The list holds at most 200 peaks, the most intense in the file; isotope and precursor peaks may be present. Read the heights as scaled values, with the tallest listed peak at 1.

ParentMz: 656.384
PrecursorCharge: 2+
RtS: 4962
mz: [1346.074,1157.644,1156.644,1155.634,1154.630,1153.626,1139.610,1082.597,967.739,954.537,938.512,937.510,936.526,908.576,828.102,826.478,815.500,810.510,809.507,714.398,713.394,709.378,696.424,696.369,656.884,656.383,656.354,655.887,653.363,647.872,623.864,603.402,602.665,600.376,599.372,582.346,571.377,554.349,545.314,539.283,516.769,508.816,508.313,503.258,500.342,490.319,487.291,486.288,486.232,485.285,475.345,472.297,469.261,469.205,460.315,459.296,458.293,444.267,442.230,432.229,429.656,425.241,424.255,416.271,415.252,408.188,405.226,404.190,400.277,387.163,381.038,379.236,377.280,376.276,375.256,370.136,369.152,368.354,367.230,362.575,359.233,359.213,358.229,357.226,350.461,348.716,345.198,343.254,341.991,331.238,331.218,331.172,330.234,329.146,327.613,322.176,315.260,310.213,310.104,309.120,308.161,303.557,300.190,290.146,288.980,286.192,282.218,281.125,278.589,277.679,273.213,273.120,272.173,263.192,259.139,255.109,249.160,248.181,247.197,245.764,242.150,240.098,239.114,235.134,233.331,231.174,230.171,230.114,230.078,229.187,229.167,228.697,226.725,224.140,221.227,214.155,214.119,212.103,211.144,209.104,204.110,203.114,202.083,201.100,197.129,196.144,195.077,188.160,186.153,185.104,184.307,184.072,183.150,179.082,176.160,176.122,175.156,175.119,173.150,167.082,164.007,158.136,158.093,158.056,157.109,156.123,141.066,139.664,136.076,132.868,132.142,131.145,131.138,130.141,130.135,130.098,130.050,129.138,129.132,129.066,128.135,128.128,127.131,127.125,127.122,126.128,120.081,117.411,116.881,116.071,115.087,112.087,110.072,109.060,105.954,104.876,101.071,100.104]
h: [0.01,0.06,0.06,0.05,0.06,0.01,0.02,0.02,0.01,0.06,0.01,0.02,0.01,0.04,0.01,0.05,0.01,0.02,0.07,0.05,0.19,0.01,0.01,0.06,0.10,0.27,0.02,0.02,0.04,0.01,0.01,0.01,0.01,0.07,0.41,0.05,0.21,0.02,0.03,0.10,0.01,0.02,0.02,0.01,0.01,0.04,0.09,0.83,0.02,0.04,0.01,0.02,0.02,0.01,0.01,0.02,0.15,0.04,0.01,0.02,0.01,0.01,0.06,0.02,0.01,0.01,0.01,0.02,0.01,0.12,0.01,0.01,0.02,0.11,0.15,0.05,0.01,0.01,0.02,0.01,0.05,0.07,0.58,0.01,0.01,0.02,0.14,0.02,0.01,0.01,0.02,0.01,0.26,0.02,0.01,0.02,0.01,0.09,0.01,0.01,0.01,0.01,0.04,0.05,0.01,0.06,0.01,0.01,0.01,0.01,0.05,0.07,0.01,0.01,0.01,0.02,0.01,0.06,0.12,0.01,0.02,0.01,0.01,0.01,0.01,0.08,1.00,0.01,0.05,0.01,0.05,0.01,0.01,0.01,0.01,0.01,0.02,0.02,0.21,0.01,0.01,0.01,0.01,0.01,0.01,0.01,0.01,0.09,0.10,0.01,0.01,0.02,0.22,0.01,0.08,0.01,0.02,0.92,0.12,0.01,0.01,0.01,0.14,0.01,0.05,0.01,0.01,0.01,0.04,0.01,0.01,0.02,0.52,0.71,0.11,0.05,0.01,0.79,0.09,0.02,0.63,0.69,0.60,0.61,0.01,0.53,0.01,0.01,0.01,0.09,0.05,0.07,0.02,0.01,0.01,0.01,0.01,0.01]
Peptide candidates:
1. [TMT6plex]-QQIPLVNDR (99%)
Elemental formula: C54[13C]4H99N16[15N]O17
Share of listed intensity explained: 80%
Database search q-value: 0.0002
From protein: Cytochrome b559 subunit alpha (psbE, Q4G380)
Residues: 62-70
Organism: Emiliania huxleyi
Measured neutral mass: 1310.753 Da
Residues whose order the peaks leave open: none
Interpreted peaks:
  175.119 y1
  290.146 y2
  404.190 y3
  503.258 y4
  713.394 y6
  826.478 y7
  954.537 y8
  358.229 b1
  486.288 b2
  599.372 b3
  696.424 b4
  809.507 b5
  908.576 b6
  157.109 y1-H2O
  158.093 y1-NH3
  273.120 y2-NH3
  387.163 y3-NH3
  486.232 y4-NH3
  696.369 y6-NH3
  405.226 y7-NH3 2+
  936.526 y8-H2O
  937.510 y8-NH3
  469.261 b2-NH3
  582.346 b3-NH3
  330.234 a1
  458.293 a2
  571.377 a3
  647.872 precursor-NH3 2+
  656.383 precursor 2+
  183.150 IP-CO internal
  202.083 ND-CO internal
  211.144 IP internal
  214.119 VN internal
  214.155 QI-CO internal
  230.078 ND internal
  242.150 QI internal
  310.213 PLV internal
  329.146 VND internal
  424.255 PLVN internal
  442.230 LVND internal
  539.283 PLVND internal
  101.071 immonium Q
  112.087 immonium R-NH3
  230.171 tag ion
  126.128 tag reporter
  127.122 tag reporter
  127.125 tag reporter
  127.131 tag reporter
  128.128 tag reporter
  128.135 tag reporter
  129.132 tag reporter
  129.138 tag reporter
  130.135 tag reporter
  130.141 tag reporter
  131.138 tag reporter
  131.145 tag reporter
  132.142 tag reporter 13C
  176.122 y1 13C
  231.174 tag ion 13C
  331.238 a1 13C
  359.233 b1 13C
  459.296 a2 13C
  487.291 b2 13C
  600.376 b3 13C
  656.884 precursor 2+ 13C
  714.398 y6 13C
  810.510 b5 13C
  938.512 y8-NH3 13C

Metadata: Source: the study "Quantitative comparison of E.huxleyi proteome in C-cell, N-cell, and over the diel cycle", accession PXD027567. This one is from Emiliania huxleyi. The digestion used trypsin. Mass spectrometer Q Exactive HF, fragmentation HCD.